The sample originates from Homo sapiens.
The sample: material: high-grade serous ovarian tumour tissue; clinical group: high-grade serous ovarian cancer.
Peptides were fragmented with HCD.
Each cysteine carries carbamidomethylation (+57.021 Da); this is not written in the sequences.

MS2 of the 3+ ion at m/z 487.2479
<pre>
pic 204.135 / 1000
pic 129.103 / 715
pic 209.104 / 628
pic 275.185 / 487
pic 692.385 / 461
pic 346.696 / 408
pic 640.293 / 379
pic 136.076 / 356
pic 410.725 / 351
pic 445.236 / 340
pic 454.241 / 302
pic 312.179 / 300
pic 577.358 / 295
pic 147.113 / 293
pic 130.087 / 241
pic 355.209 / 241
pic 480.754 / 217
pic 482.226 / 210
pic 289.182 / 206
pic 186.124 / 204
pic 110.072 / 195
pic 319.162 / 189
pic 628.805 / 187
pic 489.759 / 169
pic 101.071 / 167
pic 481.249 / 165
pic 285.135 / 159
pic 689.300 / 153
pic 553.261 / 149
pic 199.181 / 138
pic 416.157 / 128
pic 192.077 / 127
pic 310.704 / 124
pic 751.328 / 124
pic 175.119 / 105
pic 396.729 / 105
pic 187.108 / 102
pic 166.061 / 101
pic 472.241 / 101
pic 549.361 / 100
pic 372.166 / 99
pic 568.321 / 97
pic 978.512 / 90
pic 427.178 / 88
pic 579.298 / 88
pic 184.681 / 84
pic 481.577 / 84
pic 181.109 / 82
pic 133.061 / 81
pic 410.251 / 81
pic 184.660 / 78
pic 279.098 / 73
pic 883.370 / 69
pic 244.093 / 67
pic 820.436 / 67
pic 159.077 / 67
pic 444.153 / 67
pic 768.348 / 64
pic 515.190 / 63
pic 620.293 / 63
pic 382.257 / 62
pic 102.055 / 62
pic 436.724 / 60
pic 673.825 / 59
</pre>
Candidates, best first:
#1 LLRGHDQSAYDGK 99%
Chemical formula: C62H98N20O21 | Calculated mass: 1458.7215 Da | Mass error: +0.2 ppm | Bond coverage: 9 of 12 | Measured neutral mass: 1458.722 Da
Identified fragments:
101.071,imm(Q)
110.072,imm(H)
129.103,y1-H2O
130.087,y1-NH3
136.076,imm(Y)
147.113,y1
159.077,internal SA
186.124,y2-H2O
187.108,y2-NH3
199.181,a2
204.135,y2
244.093,internal DQ
279.098,internal YD
289.182,b5^2
319.162,y3
346.696,b6^2
410.725,b7^2
445.236,b8-H2O^2
454.241,b8^2
480.754,b9-H2O^2
481.249,prec-H2O^3
481.577,prec-NH3^3
482.226,y4
489.759,b9^2
549.361,a5
553.261,y5
577.358,b5
620.293,b11-NH3^2
628.805,b11^2
640.293,y6
673.825,y12^2
692.385,b6
751.328,y7-NH3
768.348,y7
820.436,b7
978.512,b9